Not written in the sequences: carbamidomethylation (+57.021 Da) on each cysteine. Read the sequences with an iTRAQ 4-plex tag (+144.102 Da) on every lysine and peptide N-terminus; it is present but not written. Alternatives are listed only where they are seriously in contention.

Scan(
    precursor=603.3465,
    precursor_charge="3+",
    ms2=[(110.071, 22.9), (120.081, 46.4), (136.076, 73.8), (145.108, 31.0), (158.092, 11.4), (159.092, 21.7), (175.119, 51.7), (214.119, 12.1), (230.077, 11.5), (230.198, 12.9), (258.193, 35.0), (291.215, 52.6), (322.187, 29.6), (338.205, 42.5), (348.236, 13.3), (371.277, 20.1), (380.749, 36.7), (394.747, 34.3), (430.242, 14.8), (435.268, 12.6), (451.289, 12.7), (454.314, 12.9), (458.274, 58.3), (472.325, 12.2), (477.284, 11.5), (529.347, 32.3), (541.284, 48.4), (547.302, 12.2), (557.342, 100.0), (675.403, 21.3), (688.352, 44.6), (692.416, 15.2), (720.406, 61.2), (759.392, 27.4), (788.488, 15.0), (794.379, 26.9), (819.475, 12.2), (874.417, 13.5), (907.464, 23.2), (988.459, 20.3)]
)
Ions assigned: 175.119 = y1 +R | 322.187 = y2 +F | 794.379 = y7 | 907.464 = y8 +L | 675.403 = b4 | 338.205 = b4^2 | 788.488 = b5 +L | 394.747 = b5^2 | 451.289 = b6^2 +L | 158.092 = y1-NH3 | 120.081 = imm(F) | 145.108 = whole tag
Best hit: KGSNLLLSAAQDFR
Assignment confidence: fairly confident, 90%
Could also be: none close
Mods: only the fixed ones | Formula: C74[13C]6H134N22[15N]2O23 | Monoisotopic mass: 1807.0196 Da | Matched intensity: 30% | Bond coverage: 6 of 13 | From protein: Soluble calcium-activated nucleotidase 1 (Cant1, Q8VCF1) | Location: 317-330 | Precursor neutral mass: 1807.018 Da | Order not shown by the fragments: K1-N4, S8-D12

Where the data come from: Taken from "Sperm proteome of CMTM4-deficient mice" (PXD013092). The sample analysed here came from Mus musculus. The sample: material: sperm; itraq mix: Cmtm4 knockout and wild type. The digesting enzyme was trypsin. The data come from Q Exactive.